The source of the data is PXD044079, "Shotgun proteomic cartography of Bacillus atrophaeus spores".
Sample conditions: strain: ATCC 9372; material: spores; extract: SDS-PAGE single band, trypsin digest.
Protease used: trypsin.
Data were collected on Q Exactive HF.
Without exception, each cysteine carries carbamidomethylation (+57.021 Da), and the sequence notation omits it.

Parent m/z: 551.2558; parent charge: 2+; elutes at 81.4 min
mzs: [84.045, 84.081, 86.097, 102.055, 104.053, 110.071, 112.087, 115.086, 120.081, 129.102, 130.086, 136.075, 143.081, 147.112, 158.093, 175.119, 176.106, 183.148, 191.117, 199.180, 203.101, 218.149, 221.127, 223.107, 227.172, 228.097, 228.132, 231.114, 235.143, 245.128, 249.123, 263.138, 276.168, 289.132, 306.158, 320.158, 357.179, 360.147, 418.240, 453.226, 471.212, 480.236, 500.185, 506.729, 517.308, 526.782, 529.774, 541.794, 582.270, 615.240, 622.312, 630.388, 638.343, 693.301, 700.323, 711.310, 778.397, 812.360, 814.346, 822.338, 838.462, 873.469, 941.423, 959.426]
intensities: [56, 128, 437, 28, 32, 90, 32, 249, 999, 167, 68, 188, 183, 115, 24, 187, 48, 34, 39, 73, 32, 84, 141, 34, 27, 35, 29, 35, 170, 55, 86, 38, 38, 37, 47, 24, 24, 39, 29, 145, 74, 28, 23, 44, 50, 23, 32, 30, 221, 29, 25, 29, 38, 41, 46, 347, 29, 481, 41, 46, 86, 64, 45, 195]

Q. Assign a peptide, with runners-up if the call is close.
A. AAFTEEFMR
Confidence: 0.99

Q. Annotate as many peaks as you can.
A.
175.119	y1 +R
306.158	y2 +M
453.226	y3 +F
582.270	y4 +E
711.310	y5 +E
812.360	y6 +T
959.426	y7 +F
143.081	b2 +AA
158.093	y1-17
289.132	y2-17
693.301	y5-18
941.423	y7-18
471.212	y7-18^2+
506.729	y8-18^2+
115.086	a2
221.127	FT-28 internal
231.114	FT-18 internal
249.123	FT internal
320.158	AFT internal
84.045	E-18 immonium
102.055	E immonium
104.053	M immonium
112.087	R-17 immonium
120.081	F immonium

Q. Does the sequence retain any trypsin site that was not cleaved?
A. Missed sites: 0.